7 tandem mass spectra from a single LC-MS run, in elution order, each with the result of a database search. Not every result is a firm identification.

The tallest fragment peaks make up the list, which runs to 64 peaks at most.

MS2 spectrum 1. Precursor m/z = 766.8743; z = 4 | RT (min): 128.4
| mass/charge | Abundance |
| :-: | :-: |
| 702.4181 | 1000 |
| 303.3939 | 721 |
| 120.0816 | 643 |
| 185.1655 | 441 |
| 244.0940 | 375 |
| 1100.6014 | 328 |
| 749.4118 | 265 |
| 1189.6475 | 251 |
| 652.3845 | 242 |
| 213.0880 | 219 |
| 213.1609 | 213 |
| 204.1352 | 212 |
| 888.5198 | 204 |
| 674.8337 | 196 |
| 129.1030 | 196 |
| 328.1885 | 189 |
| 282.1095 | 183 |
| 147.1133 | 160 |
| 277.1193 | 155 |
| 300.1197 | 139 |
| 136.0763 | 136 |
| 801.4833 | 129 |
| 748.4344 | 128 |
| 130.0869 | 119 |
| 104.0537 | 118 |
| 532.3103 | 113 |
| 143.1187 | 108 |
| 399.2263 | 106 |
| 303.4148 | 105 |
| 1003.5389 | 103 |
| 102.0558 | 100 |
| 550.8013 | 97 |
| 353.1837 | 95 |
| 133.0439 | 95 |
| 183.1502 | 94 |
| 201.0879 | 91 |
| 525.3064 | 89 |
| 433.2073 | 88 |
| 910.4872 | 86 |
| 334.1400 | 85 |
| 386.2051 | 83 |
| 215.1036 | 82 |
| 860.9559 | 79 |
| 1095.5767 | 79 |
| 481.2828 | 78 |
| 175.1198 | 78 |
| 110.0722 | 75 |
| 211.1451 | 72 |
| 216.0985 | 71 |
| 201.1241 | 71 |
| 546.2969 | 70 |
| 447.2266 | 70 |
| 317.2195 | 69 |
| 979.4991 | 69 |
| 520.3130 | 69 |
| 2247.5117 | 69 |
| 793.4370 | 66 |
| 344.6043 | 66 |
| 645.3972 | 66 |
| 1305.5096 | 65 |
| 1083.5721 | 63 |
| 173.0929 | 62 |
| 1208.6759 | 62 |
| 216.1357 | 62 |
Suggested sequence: IVDAFGMSETAGC[Carbamidomethyl]HTIC[Carbamidomethyl]LPDSVGLNTIGK via the M+1 peak
Probability: 0.99
Fragment ions: 702.4181 y7, 120.0816 imm. F, 185.1655 a2, 1100.6014 y11, 213.0880 int PD, 213.1609 b2, 204.1352 y2, 888.5198 y9, 129.1030 y1-H2O, 328.1885 b3, 282.1095 int PDS-H2O, 147.1133 y1, 300.1197 int PDS, 801.4833 y8, 130.0869 y1-NH3, 104.0537 imm. M, 532.3103 y5, 399.2263 b4, 1003.5389 y10, 102.0558 imm. E, 550.8013 y11^2, 133.0439 imm. C(cam), 183.1502 int LP-CO, 433.2073 int VDAF, 334.1400 int DAF, 386.2051 int GLNT, 215.1036 int VD, 110.0722 imm. H, 211.1451 int LP, 216.0985 int NT, 201.1241 y4-NH3^2, 546.2969 b5, 317.2195 y3, 645.3972 y6, 1083.5721 y11-NH3, 173.0929 int TA

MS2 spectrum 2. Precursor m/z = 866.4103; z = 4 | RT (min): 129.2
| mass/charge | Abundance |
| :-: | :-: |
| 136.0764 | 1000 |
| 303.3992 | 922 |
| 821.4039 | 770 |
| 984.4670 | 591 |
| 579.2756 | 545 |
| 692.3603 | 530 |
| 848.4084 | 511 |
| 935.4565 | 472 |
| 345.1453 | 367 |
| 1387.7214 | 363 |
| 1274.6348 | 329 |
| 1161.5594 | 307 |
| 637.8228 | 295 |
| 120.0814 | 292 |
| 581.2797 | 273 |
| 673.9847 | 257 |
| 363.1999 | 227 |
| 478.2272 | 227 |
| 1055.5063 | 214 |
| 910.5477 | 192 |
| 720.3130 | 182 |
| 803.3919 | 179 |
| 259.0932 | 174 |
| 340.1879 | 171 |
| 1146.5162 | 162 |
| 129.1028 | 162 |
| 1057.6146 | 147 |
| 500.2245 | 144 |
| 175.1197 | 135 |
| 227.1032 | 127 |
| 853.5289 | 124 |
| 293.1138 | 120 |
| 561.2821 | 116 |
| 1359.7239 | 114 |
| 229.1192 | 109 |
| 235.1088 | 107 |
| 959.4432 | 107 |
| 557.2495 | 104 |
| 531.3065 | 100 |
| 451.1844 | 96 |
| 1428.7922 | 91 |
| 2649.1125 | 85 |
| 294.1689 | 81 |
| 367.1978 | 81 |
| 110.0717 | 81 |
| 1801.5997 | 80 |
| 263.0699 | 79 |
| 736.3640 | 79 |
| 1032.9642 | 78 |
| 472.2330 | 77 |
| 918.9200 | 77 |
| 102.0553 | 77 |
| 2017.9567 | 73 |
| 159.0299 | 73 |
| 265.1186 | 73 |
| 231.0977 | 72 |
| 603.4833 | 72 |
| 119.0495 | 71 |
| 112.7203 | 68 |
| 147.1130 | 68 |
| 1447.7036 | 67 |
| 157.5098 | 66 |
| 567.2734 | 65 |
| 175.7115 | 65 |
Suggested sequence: TSDFEKLPDKPGDEELDM[Oxidation]LDLAYELTDTSR via the M+3 peak
Probability: 0.55
Competing matches: TSDFEKLPDKP[Oxidation]GDEELDMLDLAYELTDTSR via the M+3 peak - 0.30
Fragment ions (best match): 136.0764 imm. Y, 821.4039 b7, 984.4670 y8, 579.2756 y5, 692.3603 y6, 120.0814 imm. F, 363.1999 y3, 478.2272 y4, 1055.5063 y9, 803.3919 b7-H2O, 259.0932 int EE, 1146.5162 b20^2, 175.1197 y1, 293.1138 int YE, 229.1192 int LD, 235.1088 int AY, 451.1844 b4, 263.0699 int DM[Oxidation], 102.0553 imm. E, 265.1186 int YE-CO, 231.0977 int EE-CO

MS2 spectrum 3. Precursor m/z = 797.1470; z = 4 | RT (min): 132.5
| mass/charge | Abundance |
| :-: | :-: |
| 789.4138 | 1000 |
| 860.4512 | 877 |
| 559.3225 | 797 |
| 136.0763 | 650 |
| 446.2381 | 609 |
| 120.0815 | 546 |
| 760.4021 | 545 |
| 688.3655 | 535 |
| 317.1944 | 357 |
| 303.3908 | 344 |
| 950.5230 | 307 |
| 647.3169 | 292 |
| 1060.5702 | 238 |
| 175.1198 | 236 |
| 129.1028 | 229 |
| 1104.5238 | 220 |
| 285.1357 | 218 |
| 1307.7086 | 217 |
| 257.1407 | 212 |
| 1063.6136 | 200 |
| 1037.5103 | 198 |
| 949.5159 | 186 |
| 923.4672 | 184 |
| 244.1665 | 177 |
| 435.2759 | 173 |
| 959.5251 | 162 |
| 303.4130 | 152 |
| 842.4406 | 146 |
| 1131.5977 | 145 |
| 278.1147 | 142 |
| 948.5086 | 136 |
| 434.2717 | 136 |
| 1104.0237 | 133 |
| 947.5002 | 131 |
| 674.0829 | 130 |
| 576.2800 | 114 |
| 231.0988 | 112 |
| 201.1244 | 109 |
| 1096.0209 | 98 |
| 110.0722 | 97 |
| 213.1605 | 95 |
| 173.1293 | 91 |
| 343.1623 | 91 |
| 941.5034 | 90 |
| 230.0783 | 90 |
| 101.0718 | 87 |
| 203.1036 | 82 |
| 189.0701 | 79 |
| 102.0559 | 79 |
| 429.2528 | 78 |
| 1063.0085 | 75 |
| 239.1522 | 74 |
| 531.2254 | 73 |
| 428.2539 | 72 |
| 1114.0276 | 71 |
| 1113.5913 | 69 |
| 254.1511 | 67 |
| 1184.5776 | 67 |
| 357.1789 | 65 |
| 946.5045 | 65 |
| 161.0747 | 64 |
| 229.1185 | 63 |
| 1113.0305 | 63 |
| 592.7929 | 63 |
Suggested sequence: KQFGDAIYNFQSM[Oxidation]QHQIATVATEIEAAR via the M+2 peak
Probability: 0.90
Fragment ions: 789.4138 y7, 860.4512 y8, 559.3225 y5, 136.0763 imm. Y, 446.2381 y4, 120.0815 imm. F, 760.4021 b7, 688.3655 y6, 317.1944 y3, 647.3169 b6, 1060.5702 y10, 175.1198 y1, 1104.5238 b19-NH3^2, 1037.5103 b9, 923.4672 b8, 959.5251 y9, 842.4406 y8-H2O, 1131.5977 y11, 278.1147 int YN, 1104.0237 b19-H2O^2, 576.2800 b5, 231.0988 int TE, 201.1244 int TV, 110.0722 imm. H, 173.1293 int TV-CO, 941.5034 y9-H2O, 101.0718 imm. Q, 203.1036 int TE-CO, 102.0559 imm. E, 239.1522 b2-H2O, 1113.5913 y11-H2O, 1184.5776 b10, 357.1789 int GDAI, 1113.0305 b19^2, 592.7929 b10^2

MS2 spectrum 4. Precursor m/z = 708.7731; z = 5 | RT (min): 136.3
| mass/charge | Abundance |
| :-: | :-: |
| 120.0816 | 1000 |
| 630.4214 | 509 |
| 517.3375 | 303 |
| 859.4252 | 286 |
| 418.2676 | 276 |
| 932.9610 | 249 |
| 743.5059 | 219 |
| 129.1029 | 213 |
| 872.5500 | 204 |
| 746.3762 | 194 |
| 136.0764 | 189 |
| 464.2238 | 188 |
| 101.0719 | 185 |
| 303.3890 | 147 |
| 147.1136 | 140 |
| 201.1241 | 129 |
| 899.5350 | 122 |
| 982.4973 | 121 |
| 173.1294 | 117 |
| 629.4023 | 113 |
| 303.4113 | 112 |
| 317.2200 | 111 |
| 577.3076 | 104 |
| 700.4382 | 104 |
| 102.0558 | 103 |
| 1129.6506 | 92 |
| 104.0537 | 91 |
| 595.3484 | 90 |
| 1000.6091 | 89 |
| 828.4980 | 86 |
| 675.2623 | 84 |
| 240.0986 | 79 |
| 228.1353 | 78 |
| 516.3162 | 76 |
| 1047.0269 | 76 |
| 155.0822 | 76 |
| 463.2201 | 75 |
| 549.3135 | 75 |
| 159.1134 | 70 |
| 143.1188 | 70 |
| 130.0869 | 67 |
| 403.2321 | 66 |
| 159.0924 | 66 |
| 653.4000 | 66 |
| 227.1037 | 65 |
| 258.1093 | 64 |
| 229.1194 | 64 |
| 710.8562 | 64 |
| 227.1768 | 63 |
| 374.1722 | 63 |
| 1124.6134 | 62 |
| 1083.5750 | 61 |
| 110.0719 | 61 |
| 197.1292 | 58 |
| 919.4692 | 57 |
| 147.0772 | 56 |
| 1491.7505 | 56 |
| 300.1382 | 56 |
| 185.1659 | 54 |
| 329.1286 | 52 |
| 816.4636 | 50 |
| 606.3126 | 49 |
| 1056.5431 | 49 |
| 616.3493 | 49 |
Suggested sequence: GPIDTDKTAAIHAEAPEFVQMSVEQEILVTGIK via the M+2 peak
Probability: 0.90
Competing matches: GPIDTDKTAAIHAEAPEFVQ[Deamidated]MSVEQEILVTGIK via the M+1 peak - 0.05
Fragment ions (best match): 120.0816 imm. F, 630.4214 y6, 517.3375 y5, 859.4252 b17^2, 418.2676 y4, 932.9610 b18^2, 743.5059 y7, 129.1029 y1-H2O, 872.5500 y8, 746.3762 b15^2, 101.0719 imm. Q, 147.1136 y1, 201.1241 y4-NH3^2, 982.4973 b19^2, 317.2200 y3, 102.0558 imm. E, 1129.6506 y10, 104.0537 imm. M, 1000.6091 y9, 240.0986 int EQ-H2O, 228.1353 int VQ, 155.0822 b2, 159.1134 y3^2, 130.0869 y1-NH3, 227.1037 int PE, 258.1093 int EQ, 229.1194 int ID, 710.8562 b14^2, 227.1768 int IL, 374.1722 int PEF, 1083.5750 b11, 110.0719 imm. H, 1491.7505 b15

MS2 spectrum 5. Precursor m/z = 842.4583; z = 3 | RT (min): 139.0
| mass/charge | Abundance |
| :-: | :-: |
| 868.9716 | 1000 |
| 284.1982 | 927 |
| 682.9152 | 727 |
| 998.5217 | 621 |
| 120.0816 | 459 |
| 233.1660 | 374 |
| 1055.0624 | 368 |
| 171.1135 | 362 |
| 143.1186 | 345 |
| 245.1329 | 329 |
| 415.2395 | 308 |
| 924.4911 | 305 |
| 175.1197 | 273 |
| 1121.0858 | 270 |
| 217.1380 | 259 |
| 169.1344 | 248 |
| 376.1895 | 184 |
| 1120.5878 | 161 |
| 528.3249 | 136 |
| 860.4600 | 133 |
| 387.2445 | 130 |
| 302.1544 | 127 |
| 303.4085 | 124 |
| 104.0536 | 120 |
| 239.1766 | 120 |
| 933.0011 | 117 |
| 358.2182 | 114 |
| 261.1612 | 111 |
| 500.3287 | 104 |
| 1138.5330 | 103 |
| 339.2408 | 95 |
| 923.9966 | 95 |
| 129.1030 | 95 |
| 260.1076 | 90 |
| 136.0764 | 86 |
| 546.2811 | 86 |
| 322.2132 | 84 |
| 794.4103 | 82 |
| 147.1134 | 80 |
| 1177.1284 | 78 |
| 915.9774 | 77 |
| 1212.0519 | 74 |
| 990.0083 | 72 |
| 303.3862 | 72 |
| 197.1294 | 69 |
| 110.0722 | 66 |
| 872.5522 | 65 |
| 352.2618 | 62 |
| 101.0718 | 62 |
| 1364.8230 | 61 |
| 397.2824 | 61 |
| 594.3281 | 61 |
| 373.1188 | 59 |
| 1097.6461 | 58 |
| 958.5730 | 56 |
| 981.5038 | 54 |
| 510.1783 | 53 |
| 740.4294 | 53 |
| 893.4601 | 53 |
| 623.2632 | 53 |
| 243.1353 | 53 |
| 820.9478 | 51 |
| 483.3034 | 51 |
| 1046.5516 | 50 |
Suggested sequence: GILMLMQPC[Carbamidomethyl]DHIIEIAFPLRR via the M+2 peak
Probability: 0.99
Fragment ions: 868.9716 y14^2, 284.1982 b3, 682.9152 y11^2, 998.5217 y16^2, 120.0816 imm. F, 1055.0624 y17^2, 171.1135 b2, 143.1186 a2, 245.1329 int LM, 415.2395 b4, 924.4911 y15-NH3^2, 175.1197 y1, 1121.0858 y18^2 13C, 217.1380 int LM-CO, 1120.5878 y18^2, 528.3249 b5, 860.4600 y14-NH3^2, 387.2445 a4, 104.0536 imm. M, 933.0011 y15^2, 358.2182 int ILM, 500.3287 a5, 923.9966 y15-H2O^2, 260.1076 int MQ, 1177.1284 y19^2, 990.0083 y16-NH3^2, 110.0722 imm. H, 872.5522 y7, 101.0718 imm. Q, 1364.8230 y11, 373.1188 int PC[Carbamidomethyl]D, 1097.6461 y9-NH3, 510.1783 int PC[Carbamidomethyl]DH, 740.4294 y12^2, 623.2632 int PC[Carbamidomethyl]DHI, 243.1353 int IE, 1046.5516 y17-NH3^2

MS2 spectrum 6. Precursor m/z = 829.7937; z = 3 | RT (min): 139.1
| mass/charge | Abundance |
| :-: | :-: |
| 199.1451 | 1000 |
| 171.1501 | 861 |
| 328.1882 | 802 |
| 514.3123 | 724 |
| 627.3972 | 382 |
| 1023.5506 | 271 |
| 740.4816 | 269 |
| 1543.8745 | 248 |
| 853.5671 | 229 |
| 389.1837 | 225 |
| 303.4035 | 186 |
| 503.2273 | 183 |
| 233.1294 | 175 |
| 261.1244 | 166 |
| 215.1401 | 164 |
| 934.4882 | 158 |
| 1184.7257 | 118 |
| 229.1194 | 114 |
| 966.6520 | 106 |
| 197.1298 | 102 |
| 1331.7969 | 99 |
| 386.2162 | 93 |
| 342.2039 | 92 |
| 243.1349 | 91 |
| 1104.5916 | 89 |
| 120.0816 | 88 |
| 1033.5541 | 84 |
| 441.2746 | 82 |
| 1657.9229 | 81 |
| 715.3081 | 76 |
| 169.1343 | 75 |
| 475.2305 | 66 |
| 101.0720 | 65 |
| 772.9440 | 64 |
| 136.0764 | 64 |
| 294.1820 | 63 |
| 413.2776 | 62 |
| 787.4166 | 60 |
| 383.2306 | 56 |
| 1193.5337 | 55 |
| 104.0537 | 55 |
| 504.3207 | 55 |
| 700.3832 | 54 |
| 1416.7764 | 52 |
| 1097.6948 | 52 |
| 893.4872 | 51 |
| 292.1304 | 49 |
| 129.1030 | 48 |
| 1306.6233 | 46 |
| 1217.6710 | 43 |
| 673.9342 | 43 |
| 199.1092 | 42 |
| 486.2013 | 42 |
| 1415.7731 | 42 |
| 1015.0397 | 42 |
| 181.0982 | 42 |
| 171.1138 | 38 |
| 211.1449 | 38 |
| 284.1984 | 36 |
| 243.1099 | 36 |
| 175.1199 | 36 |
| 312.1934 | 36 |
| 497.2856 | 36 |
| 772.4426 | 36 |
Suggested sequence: VVELPYQNPDFSMLLLLPNRK via the M+1 peak
Probability: 0.99
Fragment ions: 199.1451 b2, 171.1501 a2, 328.1882 b3, 514.3123 y4, 627.3972 y5, 1023.5506 y17^2, 740.4816 y6, 1543.8745 y13, 853.5671 y7, 389.1837 int PYQ, 503.2273 int PYQN, 233.1294 int PY-CO, 261.1244 int PY, 215.1401 int EL-CO, 1184.7257 y10, 229.1194 int VE, 966.6520 y8, 1331.7969 y11, 342.2039 int VEL, 243.1349 int EL, 120.0816 imm. F, 441.2746 b4, 1657.9229 y14, 715.3081 int PYQNPD, 101.0720 imm. Q, 772.9440 y13^2 13C, 136.0764 imm. Y, 413.2776 a4, 104.0537 imm. M, 1097.6948 y9, 893.4872 y15^2, 292.1304 int YQ, 129.1030 y1-H2O, 1015.0397 y17-NH3^2, 211.1449 int LP, 243.1099 int QN, 497.2856 y4-NH3, 772.4426 y13^2

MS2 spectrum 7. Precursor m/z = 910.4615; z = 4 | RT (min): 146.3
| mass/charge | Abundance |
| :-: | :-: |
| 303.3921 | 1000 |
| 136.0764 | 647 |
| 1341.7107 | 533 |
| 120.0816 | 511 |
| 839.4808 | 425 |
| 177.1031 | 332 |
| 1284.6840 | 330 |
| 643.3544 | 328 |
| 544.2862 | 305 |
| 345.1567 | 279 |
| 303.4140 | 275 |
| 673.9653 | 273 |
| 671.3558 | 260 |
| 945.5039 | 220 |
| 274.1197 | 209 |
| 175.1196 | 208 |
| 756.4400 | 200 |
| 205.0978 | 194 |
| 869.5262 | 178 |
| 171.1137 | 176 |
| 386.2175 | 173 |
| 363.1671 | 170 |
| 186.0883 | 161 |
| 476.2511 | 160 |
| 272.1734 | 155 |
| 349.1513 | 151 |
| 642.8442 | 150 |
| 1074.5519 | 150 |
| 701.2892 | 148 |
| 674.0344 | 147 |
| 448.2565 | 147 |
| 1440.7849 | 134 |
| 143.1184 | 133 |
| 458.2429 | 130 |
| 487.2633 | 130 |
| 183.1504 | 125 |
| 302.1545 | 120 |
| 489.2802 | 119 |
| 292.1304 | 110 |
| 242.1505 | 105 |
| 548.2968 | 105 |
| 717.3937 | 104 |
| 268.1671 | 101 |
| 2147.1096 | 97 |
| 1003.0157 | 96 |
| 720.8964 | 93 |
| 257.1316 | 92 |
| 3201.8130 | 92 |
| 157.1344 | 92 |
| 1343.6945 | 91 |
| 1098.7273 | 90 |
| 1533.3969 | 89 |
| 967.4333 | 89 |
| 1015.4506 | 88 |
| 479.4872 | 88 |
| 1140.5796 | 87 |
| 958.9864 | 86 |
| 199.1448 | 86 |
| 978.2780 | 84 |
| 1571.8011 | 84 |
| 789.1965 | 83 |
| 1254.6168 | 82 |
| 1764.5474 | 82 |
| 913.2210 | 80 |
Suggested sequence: GFSAILAGDYDHLPEVAFYMVGPIEEVVEKADR via the M+1 peak
Probability: 0.90
Fragment ions: 136.0764 imm. Y, 1341.7107 y12, 120.0816 imm. F, 177.1031 a2, 1284.6840 y11, 345.1567 b4-H2O, 671.3558 y12^2, 945.5039 y8, 274.1197 b3-H2O, 175.1196 y1, 205.0978 b2, 171.1137 int VA, 363.1671 b4, 476.2511 b5, 642.8442 y11^2, 1074.5519 y9, 448.2565 a5, 1440.7849 y13, 143.1184 int VA-CO, 458.2429 b5-H2O, 489.2802 y4, 292.1304 b3, 242.1505 int LAG, 717.3937 b8, 268.1671 int GPI, 720.8964 y13^2, 199.1448 int VV, 1571.8011 y14

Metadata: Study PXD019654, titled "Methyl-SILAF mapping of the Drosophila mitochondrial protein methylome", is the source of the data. Organism of origin: Drosophila melanogaster. The protease used was trypsin. Which fragmentation method? HCD.